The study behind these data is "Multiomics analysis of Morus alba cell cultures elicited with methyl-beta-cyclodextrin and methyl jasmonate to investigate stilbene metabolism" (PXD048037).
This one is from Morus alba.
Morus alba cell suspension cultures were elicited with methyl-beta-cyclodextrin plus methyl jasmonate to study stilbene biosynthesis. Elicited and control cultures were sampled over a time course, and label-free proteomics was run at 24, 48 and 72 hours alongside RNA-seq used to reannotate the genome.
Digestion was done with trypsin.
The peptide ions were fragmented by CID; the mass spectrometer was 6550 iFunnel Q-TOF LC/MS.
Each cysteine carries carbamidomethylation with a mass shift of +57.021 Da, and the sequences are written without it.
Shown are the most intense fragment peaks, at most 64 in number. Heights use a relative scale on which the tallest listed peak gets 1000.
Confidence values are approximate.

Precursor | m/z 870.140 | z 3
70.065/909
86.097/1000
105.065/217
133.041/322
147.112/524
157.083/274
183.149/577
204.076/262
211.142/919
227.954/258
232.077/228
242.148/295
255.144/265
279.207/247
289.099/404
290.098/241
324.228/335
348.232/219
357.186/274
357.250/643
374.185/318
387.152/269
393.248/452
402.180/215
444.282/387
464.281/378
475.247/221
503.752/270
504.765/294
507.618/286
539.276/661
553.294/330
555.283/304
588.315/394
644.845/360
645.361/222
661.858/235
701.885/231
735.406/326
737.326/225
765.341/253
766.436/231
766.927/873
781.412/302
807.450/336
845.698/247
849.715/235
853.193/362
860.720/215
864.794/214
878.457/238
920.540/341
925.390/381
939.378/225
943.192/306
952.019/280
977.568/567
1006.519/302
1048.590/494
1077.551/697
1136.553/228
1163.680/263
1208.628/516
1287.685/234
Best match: IPDNLPLDAGAPLLCAGITVYSPLK
Match probability: 0.99
PTMs: only the fixed ones; Chemical formula: C119H194N28O35S; Bond coverage: 14 of 24; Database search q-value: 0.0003; Precursor neutral mass: 2607.398 Da; Order not shown by the fragments: I1-P2, D3-L5, P6-D8, A9-G10, P12-L13, T19-Y21, P23-L24
Explained peaks:
mz,ion
147.112,y1
357.250,y3
444.282,y4
807.450,y7
920.540,y8
977.568,y9
1048.590,y10
1208.628,y11
766.436,y14^2
211.142,b2
553.294,b5
878.457,b8
1006.519,b10
1077.551,b11
1287.685,b13
183.149,a2
242.148,internal AGI
324.228,internal LPL
402.180,internal LCAG
70.065,Imm-P
86.097,Imm-L/I
133.041,Imm-C(cam)